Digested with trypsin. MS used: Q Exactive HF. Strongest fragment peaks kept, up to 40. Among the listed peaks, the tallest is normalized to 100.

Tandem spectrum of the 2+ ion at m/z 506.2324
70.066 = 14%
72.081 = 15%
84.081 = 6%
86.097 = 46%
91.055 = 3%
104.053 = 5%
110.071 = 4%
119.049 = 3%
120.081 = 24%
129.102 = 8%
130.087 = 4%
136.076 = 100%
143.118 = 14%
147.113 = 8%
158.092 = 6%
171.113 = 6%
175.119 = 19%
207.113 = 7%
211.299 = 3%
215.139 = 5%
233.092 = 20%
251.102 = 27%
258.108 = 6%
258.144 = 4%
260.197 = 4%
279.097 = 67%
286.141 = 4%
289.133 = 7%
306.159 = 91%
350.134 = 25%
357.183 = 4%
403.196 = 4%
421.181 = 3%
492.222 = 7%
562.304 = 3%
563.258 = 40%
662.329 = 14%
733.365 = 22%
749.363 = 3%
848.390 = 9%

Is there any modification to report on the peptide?
No modifications to list.

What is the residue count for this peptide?
The peptide is 9 residues long.

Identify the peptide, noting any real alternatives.
YDAVAADMR
Reliability: 99%

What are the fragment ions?
72.081 imm. V; 104.053 imm. M; 136.076 imm. Y; 143.118 internal-AV-CO; 158.092 y1-NH3; 171.113 internal-AV; 175.119 y1; 251.102 a2; 258.108 internal-AAD; 279.097 b2; 286.141 internal-DAV; 289.133 y2-NH3; 306.159 y2; 350.134 b3; 421.181 y3; 492.222 y4; 563.258 y5; 662.329 y6; 733.365 y7; 848.390 y8

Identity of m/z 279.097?
The peak at m/z 279.097 belongs to b2, i.e. the first 2 residues (YD), charge 1+.